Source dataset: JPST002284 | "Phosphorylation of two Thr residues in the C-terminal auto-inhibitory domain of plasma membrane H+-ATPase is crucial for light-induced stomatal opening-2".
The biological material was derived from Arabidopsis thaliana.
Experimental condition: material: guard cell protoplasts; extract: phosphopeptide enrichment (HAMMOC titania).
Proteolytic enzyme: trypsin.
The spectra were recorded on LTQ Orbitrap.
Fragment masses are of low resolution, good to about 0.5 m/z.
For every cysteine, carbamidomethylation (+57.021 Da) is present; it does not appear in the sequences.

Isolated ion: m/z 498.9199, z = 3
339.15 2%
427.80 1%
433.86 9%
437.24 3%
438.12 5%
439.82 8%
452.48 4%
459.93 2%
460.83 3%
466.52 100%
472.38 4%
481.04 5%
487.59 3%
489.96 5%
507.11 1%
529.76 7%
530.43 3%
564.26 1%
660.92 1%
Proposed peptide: LPKPQGQT(ph)VGSFR
Chance of being right: 0.40
Also possible: LPKPQGQTVGS(ph)FR (0.35); anything else (0.25)
Interpreted peaks (best match): 339.15 b3 | 466.52 p-H3PO4+++ | 529.76 y10-H3PO4++